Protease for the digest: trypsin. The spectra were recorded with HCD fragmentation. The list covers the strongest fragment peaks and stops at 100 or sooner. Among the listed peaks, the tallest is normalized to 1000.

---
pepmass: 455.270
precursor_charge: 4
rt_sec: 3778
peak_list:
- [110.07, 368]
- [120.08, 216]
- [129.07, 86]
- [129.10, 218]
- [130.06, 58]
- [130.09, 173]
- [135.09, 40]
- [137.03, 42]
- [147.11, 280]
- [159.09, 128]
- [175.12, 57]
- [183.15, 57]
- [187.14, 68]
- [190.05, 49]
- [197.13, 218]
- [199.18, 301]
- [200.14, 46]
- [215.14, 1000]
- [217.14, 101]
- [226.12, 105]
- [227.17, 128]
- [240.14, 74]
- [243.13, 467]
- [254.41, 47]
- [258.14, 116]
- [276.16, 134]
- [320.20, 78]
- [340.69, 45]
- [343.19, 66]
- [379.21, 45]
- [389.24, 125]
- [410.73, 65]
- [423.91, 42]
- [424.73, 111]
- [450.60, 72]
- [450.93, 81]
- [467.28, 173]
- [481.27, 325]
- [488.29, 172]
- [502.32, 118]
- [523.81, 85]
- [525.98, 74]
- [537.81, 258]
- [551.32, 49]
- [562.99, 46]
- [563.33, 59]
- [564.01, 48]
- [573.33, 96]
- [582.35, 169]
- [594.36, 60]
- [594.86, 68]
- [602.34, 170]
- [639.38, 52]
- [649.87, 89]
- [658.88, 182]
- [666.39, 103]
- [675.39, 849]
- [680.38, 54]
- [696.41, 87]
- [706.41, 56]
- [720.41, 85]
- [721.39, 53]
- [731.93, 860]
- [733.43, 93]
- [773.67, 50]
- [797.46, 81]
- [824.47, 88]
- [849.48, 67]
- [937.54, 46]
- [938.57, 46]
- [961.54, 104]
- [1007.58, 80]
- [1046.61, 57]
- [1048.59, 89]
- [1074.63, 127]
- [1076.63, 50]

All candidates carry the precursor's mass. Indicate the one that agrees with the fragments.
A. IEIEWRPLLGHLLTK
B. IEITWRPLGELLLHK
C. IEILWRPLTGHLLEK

Best fit: C
b and y ions matched to peaks: 5 for A, 5 for B and 17 for C.

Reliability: almost certain, 99%
Fragment assignments: a2+ (215.14); y12++ (731.93); y11++ (675.39); b2+ (243.13); imm H (110.07); internal IL-CO (199.18); y1+ (147.11); y1-H2O+ (129.10); b11++ (658.88); y1-NH3+ (130.09); y12+++ (488.29); y10++ (582.35); y2+ (276.16); internal IL (227.17); imm W (159.09); y3+ (389.24); y4+ (502.32); y2-H2O+ (258.14); y11-H2O++ (666.39); b11-H2O++ (649.87); y6+ (696.41); y11+++ M+1 (450.93); y7+ (797.46); y9+ (1007.58); y5++ (320.20); y13+++ (525.98); y11+++ (450.60); internal WR (343.19); b12-H2O++ (706.41); y5+ (639.38)